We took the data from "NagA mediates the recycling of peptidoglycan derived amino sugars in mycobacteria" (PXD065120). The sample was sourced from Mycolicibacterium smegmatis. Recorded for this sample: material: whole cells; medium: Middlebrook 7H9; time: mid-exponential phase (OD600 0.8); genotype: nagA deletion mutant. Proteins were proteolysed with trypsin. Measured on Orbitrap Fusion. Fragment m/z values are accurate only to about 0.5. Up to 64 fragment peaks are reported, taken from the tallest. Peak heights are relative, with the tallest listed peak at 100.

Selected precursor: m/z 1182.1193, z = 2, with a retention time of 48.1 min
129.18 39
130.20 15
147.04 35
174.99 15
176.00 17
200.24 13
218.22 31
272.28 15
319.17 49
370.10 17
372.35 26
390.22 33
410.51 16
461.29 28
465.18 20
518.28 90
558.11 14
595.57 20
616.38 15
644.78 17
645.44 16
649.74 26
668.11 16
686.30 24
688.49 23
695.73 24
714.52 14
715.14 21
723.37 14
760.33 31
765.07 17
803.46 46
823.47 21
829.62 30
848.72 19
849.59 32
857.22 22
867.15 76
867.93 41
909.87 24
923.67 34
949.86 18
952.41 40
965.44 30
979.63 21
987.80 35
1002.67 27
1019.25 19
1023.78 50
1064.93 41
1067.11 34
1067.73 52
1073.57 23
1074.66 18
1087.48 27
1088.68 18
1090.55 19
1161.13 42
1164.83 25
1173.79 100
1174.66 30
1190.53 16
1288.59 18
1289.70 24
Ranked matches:
1. (+42.01)-STPHSDRPVAVVTGASAGIGAATAK | 0.99
Modifications: acetylation on the N-terminus
Monoisotopic mass: 2362.2241 Da
Share of listed intensity explained: 33%
Bond coverage: 14 of 24
From protein: Short-chain dehydrogenase/reductase SDR (MSMEI_0908, I7FEW0)
Measured neutral mass: 2362.224 Da
Peaks accounted for: 129.18 -> y1-H2O+ | 147.04 -> y1+ | 218.22 -> y2+ | 319.17 -> y3+ | 390.22 -> y4+ | 461.29 -> y5+ | 465.18 -> b4+ | 518.28 -> y6+ | 688.49 -> y8+ | 823.47 -> b7+ | 867.15 -> b18++ | 923.67 -> b19++ | 1067.11 -> y23++ | 1073.57 -> b10-NH3+ or b23++ | 1090.55 -> b10+ | 1174.66 -> y14+ | 1288.59 -> b12+